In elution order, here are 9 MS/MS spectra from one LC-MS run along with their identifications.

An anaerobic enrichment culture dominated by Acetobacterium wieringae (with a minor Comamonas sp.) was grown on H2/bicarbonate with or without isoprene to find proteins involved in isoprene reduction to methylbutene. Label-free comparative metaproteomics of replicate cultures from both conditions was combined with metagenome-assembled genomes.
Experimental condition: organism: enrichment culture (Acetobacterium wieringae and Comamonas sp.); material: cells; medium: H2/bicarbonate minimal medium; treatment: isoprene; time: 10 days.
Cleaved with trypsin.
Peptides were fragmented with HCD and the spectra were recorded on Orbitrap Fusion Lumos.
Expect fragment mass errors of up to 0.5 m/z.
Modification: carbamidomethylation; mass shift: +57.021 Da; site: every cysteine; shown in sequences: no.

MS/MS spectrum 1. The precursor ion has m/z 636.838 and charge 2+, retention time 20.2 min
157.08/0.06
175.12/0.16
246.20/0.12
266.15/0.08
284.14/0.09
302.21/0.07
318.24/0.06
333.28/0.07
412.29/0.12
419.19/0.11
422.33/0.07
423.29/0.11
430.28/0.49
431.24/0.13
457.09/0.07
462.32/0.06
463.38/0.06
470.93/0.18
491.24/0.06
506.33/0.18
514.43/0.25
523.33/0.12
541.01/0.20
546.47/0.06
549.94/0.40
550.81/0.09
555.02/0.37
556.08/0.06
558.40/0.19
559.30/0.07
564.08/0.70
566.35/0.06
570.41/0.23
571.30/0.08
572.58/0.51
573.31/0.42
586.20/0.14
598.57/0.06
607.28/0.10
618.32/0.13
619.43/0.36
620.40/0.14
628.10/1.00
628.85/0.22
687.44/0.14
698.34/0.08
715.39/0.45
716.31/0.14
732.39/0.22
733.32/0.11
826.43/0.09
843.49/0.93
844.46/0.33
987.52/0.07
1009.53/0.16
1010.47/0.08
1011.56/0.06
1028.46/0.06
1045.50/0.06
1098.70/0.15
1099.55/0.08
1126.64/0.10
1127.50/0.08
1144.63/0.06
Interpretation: REHYEKPSVK (prob. 0.99)
Ion assignments: 246.20 y2, 333.28 y3, 412.29 y4-H2O, 422.33 b6++, 423.29 b3, 430.28 y4, 431.24 y4 M+1, 470.93 b7++, 514.43 b8++, 549.94 y9-H2O++, 558.40 y5, 559.30 y5 M+1, 564.08 b9++, 586.20 b4, 628.10 prec-H2O++, 687.44 y6, 698.34 b5-NH3, 715.39 b5, 716.31 b5 M+1, 826.43 b6-NH3, 843.49 b6, 844.46 b6 M+1, 987.52 y8, 1009.53 b8-H2O, 1126.64 b9, 1127.50 b9 M+1

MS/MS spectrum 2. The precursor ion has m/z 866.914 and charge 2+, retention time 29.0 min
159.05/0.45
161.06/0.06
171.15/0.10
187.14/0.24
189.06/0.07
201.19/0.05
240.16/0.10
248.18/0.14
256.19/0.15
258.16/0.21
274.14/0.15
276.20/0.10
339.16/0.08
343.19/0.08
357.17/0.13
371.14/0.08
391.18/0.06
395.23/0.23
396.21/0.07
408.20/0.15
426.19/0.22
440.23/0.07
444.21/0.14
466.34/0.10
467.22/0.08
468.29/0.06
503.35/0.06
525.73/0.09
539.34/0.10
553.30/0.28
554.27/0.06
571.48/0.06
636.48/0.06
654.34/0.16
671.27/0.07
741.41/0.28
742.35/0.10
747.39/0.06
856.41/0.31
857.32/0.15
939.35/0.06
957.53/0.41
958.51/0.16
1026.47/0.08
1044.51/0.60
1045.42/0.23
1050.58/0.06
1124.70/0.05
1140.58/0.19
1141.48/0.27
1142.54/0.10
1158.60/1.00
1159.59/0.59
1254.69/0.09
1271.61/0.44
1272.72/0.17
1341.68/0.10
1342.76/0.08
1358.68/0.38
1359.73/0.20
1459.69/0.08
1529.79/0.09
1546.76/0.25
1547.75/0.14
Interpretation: SVSTSLNSTDSTSAFTK (prob. 0.99)
Ion assignments: 159.05 a2, 187.14 b2, 248.18 y2, 256.19 b3-H2O, 274.14 b3, 357.17 b4-H2O, 395.23 y3, 396.21 y3 M+1, 444.21 b5-H2O, 466.34 y4, 553.30 y5, 554.27 y5 M+1, 654.34 y6, 671.27 b7-H2O, 741.41 y7, 742.35 y7 M+1, 856.41 y8, 857.32 y8 M+1, 939.35 y9-H2O, 957.53 y9, 958.51 y9 M+1, 1026.47 y10-H2O, 1044.51 y10, 1045.42 y10 M+1, 1140.58 y11-H2O, 1141.48 y11-NH3, 1142.54 y11-NH3 M+1, 1158.60 y11, 1159.59 y11 M+1, 1254.69 y12-NH3, 1271.61 y12, 1272.72 y12 M+1, 1341.68 y13-NH3, 1342.76 y13-NH3 M+1, 1358.68 y13, 1359.73 y13 M+1, 1459.69 y14, 1529.79 y15-NH3, 1546.76 y15, 1547.75 y15 M+1

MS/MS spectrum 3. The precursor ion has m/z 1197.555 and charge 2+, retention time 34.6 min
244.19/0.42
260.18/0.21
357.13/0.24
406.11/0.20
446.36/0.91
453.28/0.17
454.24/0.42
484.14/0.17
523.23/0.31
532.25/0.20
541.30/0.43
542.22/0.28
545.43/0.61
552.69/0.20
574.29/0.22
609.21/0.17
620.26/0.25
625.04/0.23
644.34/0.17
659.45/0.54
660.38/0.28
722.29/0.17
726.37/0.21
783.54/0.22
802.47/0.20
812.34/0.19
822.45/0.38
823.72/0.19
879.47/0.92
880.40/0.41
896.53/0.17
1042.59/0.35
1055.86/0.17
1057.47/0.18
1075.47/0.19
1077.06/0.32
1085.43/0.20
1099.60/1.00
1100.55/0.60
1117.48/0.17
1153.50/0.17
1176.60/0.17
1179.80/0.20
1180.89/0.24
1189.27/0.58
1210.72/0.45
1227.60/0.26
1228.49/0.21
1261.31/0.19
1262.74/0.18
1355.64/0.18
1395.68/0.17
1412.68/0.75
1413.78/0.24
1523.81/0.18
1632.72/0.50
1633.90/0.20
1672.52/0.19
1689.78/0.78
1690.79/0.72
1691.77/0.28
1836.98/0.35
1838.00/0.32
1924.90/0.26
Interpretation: QDLNSFGGYGQQGYGYNVGELK (prob. 0.99)
Ion assignments: 244.19 b2, 260.18 y2, 357.13 b3, 446.36 y4, 453.28 b4-H2O, 454.24 b4-NH3, 541.30 b5-NH3, 545.43 y5, 659.45 y6, 660.38 y6 M+1, 802.47 b8-NH3, 822.45 y7, 879.47 y8, 880.40 y8 M+1, 1042.59 y9, 1099.60 y10, 1100.55 y10 M+1, 1227.60 y11, 1228.49 y11 M+1, 1355.64 y12, 1395.68 y13-NH3, 1412.68 y13, 1413.78 y13 M+1, 1632.72 y15, 1633.90 y15 M+1, 1689.78 y16, 1690.79 y16 M+1, 1836.98 y17, 1838.00 y17 M+1

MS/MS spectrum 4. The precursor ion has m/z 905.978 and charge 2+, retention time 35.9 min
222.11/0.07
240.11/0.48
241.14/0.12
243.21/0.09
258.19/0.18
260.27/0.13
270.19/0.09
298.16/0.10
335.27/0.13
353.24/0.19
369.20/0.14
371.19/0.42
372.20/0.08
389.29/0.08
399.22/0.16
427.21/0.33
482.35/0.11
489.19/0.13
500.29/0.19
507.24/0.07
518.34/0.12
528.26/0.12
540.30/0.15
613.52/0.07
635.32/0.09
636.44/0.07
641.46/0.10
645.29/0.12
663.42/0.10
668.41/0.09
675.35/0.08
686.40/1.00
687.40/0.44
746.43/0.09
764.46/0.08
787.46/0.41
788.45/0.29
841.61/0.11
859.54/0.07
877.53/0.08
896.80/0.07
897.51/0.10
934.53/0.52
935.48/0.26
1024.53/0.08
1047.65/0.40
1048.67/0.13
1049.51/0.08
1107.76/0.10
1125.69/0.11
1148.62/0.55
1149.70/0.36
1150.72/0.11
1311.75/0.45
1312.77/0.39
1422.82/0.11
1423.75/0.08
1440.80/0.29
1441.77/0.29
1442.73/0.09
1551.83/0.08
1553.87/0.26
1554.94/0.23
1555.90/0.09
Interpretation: EKLEYTLFTPAEEIK (prob. 0.99)
Ion assignments: 240.11 b2-H2O, 243.21 y2-NH3, 258.19 b2, 260.27 y2, 353.24 b3-H2O, 371.19 b3, 389.29 y3, 482.35 b4-H2O, 500.29 b4, 518.34 y4, 635.32 a5, 645.29 b5-H2O, 663.42 b5, 668.41 y6-H2O, 686.40 y6, 687.40 y6 M+1, 746.43 b6-H2O, 764.46 b6, 787.46 y7, 841.61 y14++, 859.54 b7-H2O, 877.53 b7, 934.53 y8, 935.48 y8 M+1, 1024.53 b8, 1047.65 y9, 1048.67 y9 M+1, 1125.69 b9, 1148.62 y10, 1149.70 y10 M+1, 1311.75 y11, 1312.77 y11 M+1, 1422.82 b12, 1440.80 y12, 1441.77 y12 M+1, 1551.83 b13, 1553.87 y13, 1554.94 y13 M+1

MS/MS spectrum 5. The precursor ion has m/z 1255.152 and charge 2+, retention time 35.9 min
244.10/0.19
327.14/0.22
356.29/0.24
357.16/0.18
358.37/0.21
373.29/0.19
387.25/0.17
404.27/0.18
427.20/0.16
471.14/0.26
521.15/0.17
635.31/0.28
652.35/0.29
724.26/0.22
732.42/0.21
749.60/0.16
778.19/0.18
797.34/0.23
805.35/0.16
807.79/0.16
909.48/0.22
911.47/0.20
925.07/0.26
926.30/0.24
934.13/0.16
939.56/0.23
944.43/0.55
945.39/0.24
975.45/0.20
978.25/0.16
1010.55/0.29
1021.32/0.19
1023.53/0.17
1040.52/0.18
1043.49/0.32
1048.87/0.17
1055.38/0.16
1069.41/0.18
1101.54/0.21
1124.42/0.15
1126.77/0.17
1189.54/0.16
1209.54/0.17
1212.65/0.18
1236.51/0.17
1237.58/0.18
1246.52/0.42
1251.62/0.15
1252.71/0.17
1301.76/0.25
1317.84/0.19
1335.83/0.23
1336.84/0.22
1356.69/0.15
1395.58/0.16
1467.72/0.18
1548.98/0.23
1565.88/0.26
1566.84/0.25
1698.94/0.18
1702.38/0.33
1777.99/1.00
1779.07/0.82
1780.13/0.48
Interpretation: MLIDNSHQTLVTIVPDNTLQEK (prob. 0.99)
Ion assignments: 358.37 b3, 387.25 y3-NH3, 404.27 y3, 732.42 y6, 911.47 a8, 939.56 b8, 944.43 y8, 945.39 y8 M+1, 1023.53 b9-NH3, 1040.52 b9, 1043.49 y9, 1246.52 prec-H2O++, 1252.71 b11, 1335.83 b12-H2O, 1336.84 b12-H2O M+1, 1356.69 y12, 1548.98 b14-NH3, 1565.88 b14, 1566.84 b14 M+1, 1698.94 y15, 1777.99 b16, 1779.07 b16 M+1

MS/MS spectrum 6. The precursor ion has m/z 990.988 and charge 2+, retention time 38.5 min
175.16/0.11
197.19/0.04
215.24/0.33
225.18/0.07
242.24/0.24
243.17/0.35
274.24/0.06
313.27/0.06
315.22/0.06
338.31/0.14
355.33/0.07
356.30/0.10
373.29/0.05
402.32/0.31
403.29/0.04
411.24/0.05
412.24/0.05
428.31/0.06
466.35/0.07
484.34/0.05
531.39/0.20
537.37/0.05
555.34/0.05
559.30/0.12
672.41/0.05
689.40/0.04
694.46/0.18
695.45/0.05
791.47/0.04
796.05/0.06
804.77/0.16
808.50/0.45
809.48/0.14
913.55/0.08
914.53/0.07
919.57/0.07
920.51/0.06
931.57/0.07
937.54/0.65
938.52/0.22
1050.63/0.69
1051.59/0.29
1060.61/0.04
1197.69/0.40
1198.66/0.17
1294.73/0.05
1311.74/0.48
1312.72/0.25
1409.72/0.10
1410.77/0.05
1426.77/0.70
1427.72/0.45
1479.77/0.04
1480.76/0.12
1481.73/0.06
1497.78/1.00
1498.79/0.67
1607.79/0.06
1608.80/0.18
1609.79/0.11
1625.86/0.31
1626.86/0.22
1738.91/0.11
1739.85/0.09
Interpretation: EILQADNFLENYEGAVR (prob. 0.99)
Ion assignments: 175.16 y1, 215.24 a2, 225.18 b2-H2O, 243.17 b2, 274.24 y2, 338.31 b3-H2O, 356.30 b3, 402.32 y4, 403.29 y4 M+1, 466.35 b4-H2O, 484.34 b4, 531.39 y5, 537.37 b5-H2O, 555.34 b5, 694.46 y6, 695.45 y6 M+1, 791.47 y7-NH3, 804.77 y14-H2O++, 808.50 y7, 809.48 y7 M+1, 913.55 b8-H2O, 919.57 y8-H2O, 931.57 b8, 937.54 y8, 938.52 y8 M+1, 1050.63 y9, 1051.59 y9 M+1, 1197.69 y10, 1198.66 y10 M+1, 1294.73 y11-NH3, 1311.74 y11, 1312.72 y11 M+1, 1409.72 y12-NH3, 1410.77 y12-NH3 M+1, 1426.77 y12, 1427.72 y12 M+1, 1479.77 y13-H2O, 1480.76 y13-NH3, 1481.73 y13-NH3 M+1, 1497.78 y13, 1498.79 y13 M+1, 1607.79 y14-H2O, 1608.80 y14-NH3, 1609.79 y14-NH3 M+1, 1625.86 y14, 1626.86 y14 M+1, 1738.91 y15, 1739.85 y15 M+1

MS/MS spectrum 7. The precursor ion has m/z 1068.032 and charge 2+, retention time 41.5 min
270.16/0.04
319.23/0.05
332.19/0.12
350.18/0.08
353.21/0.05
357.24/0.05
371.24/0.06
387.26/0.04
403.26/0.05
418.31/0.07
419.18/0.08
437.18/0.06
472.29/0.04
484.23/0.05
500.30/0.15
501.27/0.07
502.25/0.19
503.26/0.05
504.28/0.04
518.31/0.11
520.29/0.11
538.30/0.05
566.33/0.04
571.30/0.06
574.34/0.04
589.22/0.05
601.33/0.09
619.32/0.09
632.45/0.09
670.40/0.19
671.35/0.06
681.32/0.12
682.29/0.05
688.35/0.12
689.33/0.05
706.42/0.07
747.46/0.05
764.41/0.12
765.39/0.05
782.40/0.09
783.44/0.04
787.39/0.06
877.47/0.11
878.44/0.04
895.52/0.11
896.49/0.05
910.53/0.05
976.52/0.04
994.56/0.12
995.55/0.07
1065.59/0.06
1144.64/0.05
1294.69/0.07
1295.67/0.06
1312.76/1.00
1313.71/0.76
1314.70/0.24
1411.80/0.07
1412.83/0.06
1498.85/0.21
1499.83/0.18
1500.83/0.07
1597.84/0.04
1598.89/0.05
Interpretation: DSFSTVSVPASFYDTIVATK (prob. 0.99)
Ion assignments: 319.23 y3, 332.19 b3-H2O, 350.18 b3, 418.31 y4, 419.18 b4-H2O, 437.18 b4, 520.29 b5-H2O, 538.30 b5, 619.32 b6-H2O, 632.45 y6, 747.46 y7, 910.53 y8, 1144.64 y10, 1294.69 y12-H2O, 1312.76 y12, 1313.71 y12 M+1, 1411.80 y13, 1412.83 y13 M+1, 1498.85 y14, 1499.83 y14 M+1, 1597.84 y15, 1598.89 y15 M+1

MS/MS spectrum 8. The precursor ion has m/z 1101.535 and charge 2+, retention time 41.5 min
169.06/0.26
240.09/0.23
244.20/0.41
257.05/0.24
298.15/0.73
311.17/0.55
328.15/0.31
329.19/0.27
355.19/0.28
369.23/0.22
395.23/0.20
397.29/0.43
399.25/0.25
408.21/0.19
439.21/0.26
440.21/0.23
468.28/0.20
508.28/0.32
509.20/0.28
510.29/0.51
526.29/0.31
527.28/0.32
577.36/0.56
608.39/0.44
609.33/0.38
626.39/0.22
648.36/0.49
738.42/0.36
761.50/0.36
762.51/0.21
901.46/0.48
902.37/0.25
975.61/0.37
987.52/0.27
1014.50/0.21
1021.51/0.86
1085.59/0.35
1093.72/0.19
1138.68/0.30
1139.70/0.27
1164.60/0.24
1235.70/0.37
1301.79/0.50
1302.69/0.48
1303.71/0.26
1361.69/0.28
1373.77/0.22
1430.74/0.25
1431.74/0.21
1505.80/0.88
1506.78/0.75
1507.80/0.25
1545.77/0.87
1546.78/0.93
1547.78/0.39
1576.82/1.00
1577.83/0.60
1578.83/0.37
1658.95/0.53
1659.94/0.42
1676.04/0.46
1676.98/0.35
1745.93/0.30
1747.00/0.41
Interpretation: GATPAEVAGSFEAIYEVDTFK (prob. 0.99)
Ion assignments: 395.23 y3, 510.29 y4, 527.28 b6, 626.39 b7, 738.42 y6, 901.46 y7, 902.37 y7 M+1, 1014.50 y8, 1085.59 y9, 1301.79 b14, 1302.69 b14 M+1, 1361.69 y11, 1430.74 y12-H2O, 1505.80 y13, 1506.78 y13 M+1, 1576.82 y14, 1577.83 y14 M+1, 1676.04 y15, 1676.98 y15 M+1

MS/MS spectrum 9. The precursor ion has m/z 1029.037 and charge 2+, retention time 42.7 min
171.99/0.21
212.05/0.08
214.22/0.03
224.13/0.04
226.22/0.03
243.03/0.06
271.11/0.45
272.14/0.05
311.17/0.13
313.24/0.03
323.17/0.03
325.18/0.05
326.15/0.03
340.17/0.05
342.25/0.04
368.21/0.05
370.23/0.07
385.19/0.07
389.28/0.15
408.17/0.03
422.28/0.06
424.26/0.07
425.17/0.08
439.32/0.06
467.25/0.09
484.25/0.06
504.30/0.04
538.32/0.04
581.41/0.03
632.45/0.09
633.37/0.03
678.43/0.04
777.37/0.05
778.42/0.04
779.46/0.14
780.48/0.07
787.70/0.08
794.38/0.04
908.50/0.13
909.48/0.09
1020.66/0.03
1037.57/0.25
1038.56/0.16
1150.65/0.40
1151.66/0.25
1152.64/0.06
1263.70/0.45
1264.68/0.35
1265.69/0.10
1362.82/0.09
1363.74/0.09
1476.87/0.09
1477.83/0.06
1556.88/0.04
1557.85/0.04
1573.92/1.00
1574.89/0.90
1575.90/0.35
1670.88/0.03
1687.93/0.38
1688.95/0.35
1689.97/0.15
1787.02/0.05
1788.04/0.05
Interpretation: GNVVNPNVIIEEFGADTLR (prob. 0.99)
Ion assignments: 171.99 b2, 271.11 b3, 342.25 a4, 370.23 b4, 389.28 y3, 467.25 b5-NH3, 484.25 b5, 504.30 y4, 581.41 b6, 632.45 y6, 633.37 y6 M+1, 678.43 b7-NH3, 777.37 b8-NH3, 779.46 y7, 780.48 y7 M+1, 787.70 y14++, 794.38 b8, 908.50 y8, 909.48 y8 M+1, 1020.66 b10, 1037.57 y9, 1038.56 y9 M+1, 1150.65 y10, 1151.66 y10 M+1, 1263.70 y11, 1264.68 y11 M+1, 1362.82 y12, 1363.74 y12 M+1, 1476.87 y13, 1477.83 y13 M+1, 1556.88 y14-NH3, 1557.85 y14-NH3 M+1, 1573.92 y14, 1574.89 y14 M+1, 1670.88 y15-NH3, 1687.93 y15, 1688.95 y15 M+1, 1787.02 y16, 1788.04 y16 M+1